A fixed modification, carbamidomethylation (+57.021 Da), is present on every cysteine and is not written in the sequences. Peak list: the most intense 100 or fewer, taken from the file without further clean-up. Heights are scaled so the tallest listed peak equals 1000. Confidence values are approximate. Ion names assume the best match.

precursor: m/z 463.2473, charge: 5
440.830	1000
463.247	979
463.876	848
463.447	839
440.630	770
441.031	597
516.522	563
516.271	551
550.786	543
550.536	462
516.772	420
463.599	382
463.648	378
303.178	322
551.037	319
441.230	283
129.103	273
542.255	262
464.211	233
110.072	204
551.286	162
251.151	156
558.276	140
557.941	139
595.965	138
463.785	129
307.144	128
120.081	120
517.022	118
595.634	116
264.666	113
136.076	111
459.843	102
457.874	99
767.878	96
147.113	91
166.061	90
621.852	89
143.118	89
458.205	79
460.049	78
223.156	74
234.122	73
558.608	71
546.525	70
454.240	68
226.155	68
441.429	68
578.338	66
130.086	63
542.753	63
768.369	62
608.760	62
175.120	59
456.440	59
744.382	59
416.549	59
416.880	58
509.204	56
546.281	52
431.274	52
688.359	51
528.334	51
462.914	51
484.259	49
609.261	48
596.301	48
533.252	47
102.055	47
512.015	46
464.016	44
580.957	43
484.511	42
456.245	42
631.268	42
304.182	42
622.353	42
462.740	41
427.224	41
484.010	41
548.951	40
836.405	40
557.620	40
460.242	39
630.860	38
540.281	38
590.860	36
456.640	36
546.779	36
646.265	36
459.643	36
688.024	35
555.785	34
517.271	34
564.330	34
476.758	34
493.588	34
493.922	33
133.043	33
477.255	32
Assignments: 102.055 immonium E, 110.072 immonium H, 120.081 immonium F, 136.076 immonium Y, 175.120 y1, 223.156 a2, 251.151 b2, 264.666 y5++, 303.178 y3, 304.182 y3 isotope, 431.274 y4, 440.630 y19^5, 440.830 y19^5 isotope, 441.031 y19^5 2nd isotope, 441.230 y19^5 3rd isotope, 454.240 b12+++, 459.643 precursor-H2O^5, 459.843 precursor-NH3^5, 463.247 precursor^5, 463.447 precursor^5 isotope, 463.648 precursor^5 2nd isotope, 476.758 y8++, 493.588 y13+++, 493.922 y13+++ isotope, 557.620 b14+++, 595.634 b15+++, 595.965 b15+++ isotope, 596.301 b15+++ 2nd isotope, 688.024 y18+++, 688.359 y18+++ isotope
Candidate: LHENIARPSRADFYNPKAGR
Confidence in the match: very strong
Next best: none found
Chemical formula: C101H158N34O29
Calculated mass: 2311.1934 Da
Mass error: +2.9 ppm
Backbone bonds with an ion: 9 of 19
Measured neutral mass: 2311.200 Da

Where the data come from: Sample conditions: material: tempeh; extract: SDS lysate, S-Trap tryptic peptides. Cleaved with trypsin. Mass spectrometer Orbitrap Exploris 480, fragmentation HCD.